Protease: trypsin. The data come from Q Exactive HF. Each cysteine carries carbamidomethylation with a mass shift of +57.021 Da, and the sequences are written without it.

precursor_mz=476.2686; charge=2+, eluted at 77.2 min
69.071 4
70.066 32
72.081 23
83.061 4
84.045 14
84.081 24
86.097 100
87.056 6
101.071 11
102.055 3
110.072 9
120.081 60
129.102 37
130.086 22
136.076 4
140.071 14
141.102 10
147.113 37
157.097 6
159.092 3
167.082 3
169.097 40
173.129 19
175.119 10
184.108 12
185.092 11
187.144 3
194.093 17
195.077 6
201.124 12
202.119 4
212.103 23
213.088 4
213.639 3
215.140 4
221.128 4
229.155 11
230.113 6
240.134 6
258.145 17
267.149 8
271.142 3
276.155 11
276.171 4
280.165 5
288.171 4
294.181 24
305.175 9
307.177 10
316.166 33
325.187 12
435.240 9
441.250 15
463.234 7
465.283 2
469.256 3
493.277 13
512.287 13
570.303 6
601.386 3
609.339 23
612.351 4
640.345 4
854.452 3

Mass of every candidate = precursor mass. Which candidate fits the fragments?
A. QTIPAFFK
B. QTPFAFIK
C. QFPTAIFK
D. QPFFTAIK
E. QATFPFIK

Result: A, QTIPAFFK.

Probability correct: 99%
Ions assigned: y1 (147.113), y2 (294.181), y3 (441.250), y4 (512.287), y5 (609.339), y5^2 (305.175), b2 (230.113), y1-H2O (129.102), y1-NH3 (130.086), y2-H2O (276.171), b2-H2O (212.103), b2-NH3 (213.088), b3-H2O (325.187), b5-H2O (493.277), b6-H2O (640.345), a1 (101.071), a2 (202.119), int. PA-CO (141.102), int. PA (169.097), int. TI-CO (187.144), int. TI (215.140), int. PAF (316.166), int. PAFF (463.234), imm(P) (70.066), imm(Q-NH3) (84.045), imm(K-NH3) (84.081), imm(L/I) (86.097), imm(F) (120.081)